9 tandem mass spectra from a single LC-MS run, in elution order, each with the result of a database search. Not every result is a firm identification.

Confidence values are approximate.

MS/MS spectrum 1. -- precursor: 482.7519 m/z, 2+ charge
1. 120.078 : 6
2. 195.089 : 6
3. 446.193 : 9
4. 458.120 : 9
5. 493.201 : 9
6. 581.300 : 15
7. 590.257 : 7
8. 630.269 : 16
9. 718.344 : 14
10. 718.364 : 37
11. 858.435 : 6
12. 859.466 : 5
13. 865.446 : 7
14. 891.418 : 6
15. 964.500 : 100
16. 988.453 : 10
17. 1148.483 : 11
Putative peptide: VFHYDRK
Assignment confidence: very likely
Modified residues: none
Measured neutral mass: 963.489 Da
Labelled peaks: [(120.08, "imm. F"), (581.30, "y4"), (718.36, "y5"), (865.45, "y6"), (964.50, "precursor")]

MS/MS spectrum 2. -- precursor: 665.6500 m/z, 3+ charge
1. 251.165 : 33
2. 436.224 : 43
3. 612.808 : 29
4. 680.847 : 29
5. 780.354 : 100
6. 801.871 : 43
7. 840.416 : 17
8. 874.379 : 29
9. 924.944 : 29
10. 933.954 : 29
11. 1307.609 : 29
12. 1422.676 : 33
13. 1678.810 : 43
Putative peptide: GQLHHNTGEETRLEMDK
Assignment confidence: toss-up
Measured neutral mass: 1993.928 Da
Labelled peaks: [(436.22, "b4"), (780.35, "y13^2"), (801.87, "b14^2"), (1422.68, "y12")]

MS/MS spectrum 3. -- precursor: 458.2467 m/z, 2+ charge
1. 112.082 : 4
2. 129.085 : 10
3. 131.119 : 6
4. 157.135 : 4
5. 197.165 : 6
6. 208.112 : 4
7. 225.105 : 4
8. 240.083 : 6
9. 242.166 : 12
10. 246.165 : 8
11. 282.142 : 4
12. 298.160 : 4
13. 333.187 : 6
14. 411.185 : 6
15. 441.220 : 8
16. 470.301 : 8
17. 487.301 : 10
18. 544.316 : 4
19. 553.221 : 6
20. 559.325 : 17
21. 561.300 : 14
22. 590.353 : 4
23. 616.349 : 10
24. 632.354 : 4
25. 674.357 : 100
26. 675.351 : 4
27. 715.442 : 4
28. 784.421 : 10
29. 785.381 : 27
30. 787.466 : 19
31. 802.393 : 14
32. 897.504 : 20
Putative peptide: LQDAEIAR
Assignment confidence: toss-up
Measured neutral mass: 914.479 Da
Labelled peaks: [(411.19, "b4-NH3"), (559.33, "y5"), (674.36, "y6"), (785.38, "y7-NH3"), (802.39, "y7")]

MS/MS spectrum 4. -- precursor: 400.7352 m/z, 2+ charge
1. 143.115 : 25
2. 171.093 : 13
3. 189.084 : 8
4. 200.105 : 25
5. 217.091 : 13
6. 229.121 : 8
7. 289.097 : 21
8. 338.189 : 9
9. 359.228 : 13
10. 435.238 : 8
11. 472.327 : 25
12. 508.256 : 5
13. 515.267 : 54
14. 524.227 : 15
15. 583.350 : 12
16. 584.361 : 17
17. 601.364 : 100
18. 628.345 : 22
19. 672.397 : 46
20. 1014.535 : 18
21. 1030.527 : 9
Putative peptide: unknown
Measured neutral mass: 799.456 Da

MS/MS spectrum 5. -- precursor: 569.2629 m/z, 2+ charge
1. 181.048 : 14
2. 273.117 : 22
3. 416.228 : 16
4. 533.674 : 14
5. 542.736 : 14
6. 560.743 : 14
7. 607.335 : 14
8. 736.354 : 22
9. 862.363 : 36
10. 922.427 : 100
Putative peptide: SQGIDTMETR
Assignment confidence: toss-up
Measured neutral mass: 1136.511 Da
Labelled peaks: [(273.12, "b3"), (560.74, "precursor-NH3^2"), (862.36, "b8"), (922.43, "y8")]

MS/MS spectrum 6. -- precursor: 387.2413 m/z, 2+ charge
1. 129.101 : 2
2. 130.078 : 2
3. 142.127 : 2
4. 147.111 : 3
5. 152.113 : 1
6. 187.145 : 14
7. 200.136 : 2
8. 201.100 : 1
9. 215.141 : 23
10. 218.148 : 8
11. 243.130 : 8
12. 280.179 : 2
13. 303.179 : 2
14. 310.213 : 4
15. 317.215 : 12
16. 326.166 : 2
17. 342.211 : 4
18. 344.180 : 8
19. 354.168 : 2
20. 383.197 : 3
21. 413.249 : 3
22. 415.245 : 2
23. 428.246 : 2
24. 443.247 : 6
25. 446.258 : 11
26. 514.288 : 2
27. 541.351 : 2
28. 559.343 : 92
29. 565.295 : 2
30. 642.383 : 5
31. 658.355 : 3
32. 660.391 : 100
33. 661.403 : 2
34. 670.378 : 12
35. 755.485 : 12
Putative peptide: ITLEVAK
Assignment confidence: very likely
Modified residues: none
Measured neutral mass: 772.468 Da
Labelled peaks: [(129.10, "y1-H2O"), (147.11, "y1"), (187.15, "a2"), (200.14, "y2-H2O"), (215.14, "b2"), (218.15, "y2"), (243.13, "int. LE"), (280.18, "y5^2"), (310.21, "b3-H2O"), (317.22, "y3"), (326.17, "int. TLE-H2O"), (344.18, "int. TLE"), (428.25, "y4-H2O"), (443.25, "int. TLEV"), (446.26, "y4"), (559.34, "y5"), (642.38, "y6-H2O"), (660.39, "y6")]

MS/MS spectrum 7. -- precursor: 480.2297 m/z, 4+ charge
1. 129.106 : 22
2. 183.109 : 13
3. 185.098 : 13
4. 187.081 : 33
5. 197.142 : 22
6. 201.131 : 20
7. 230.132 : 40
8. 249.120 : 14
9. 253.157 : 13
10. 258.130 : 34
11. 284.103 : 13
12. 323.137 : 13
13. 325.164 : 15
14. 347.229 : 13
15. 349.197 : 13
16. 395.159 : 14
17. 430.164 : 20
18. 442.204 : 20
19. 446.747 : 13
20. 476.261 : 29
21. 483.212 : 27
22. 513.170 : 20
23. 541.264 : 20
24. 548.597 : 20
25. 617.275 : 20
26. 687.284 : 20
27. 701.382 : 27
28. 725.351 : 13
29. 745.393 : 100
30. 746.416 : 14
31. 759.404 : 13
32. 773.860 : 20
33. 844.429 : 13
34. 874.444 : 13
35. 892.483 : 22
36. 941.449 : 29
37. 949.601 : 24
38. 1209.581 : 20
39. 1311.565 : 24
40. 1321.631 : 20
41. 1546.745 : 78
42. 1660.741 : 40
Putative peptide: AWNPQYEHFPSREEK
Assignment confidence: very likely
Modified residues: none
Measured neutral mass: 1916.890 Da
Labelled peaks: [(230.13, "a2"), (258.13, "b2"), (725.35, "y11^2"), (745.39, "y6"), (874.44, "y7-H2O"), (1321.63, "y10"), (1546.75, "y12")]

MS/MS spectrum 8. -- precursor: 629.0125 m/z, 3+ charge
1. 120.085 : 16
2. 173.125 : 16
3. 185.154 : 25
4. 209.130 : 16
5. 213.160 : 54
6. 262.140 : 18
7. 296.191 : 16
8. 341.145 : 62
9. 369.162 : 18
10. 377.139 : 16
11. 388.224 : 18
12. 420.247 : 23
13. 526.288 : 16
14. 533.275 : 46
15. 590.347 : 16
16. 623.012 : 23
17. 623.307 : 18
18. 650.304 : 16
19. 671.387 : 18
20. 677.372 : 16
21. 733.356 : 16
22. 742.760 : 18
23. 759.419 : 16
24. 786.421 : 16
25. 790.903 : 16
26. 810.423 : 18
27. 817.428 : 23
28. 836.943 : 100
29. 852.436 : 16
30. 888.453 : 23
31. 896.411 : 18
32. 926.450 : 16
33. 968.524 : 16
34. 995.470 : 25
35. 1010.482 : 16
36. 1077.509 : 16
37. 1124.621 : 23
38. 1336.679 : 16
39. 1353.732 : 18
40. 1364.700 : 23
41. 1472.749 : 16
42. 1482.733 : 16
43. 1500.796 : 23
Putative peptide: no confident match
Measured neutral mass: 1884.016 Da

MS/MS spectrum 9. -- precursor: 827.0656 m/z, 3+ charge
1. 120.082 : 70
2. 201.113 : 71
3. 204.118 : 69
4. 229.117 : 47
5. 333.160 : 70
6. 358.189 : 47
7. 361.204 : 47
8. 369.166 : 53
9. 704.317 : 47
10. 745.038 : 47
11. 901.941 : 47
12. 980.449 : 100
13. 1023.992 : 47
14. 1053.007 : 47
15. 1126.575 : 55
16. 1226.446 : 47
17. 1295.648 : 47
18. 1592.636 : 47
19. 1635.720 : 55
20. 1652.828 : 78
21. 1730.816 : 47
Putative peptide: unidentified
Measured neutral mass: 2478.175 Da

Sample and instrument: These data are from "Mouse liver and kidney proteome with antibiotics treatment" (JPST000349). Species of origin: Mus musculus. Sample conditions: material: kidney. Cleavage enzyme: trypsin. Instrument | TripleTOF 5600.